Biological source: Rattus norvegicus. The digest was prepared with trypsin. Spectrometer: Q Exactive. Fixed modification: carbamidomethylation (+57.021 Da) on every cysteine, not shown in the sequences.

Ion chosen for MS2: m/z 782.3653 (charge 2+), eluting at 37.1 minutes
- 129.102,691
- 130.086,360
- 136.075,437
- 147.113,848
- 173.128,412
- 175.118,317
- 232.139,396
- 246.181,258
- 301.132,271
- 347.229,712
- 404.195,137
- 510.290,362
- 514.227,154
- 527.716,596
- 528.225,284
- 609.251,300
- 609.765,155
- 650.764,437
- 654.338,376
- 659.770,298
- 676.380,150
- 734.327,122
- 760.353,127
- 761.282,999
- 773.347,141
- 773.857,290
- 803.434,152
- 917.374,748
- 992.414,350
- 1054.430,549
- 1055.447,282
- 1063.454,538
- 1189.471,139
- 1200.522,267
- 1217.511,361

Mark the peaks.
147.113	y1 +K
246.181	y2 +V
347.229	y3 +T
510.290	y4 +Y
803.434	y7 +VGH
761.282	b6
917.374	b8 +VG
1054.430	b9 +H
527.716	b9++
1217.511	b10 +Y
609.251	b10++
659.770	b11++ +T
129.102	y1-H2O
130.086	y1-NH3
650.764	b11-H2O++
773.347	prec-H2O++
773.857	prec-NH3++
136.075	imm. Y

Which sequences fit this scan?
EACREDVGHYTVK, 0.99

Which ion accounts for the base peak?
m/z 761.282 corresponds to b6, i.e. the first 6 residues (EACRED), charge 1+.

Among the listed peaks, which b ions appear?
b6, b8, b9, b10 and b11.

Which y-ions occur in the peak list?
y1, y2, y3, y4 and y7.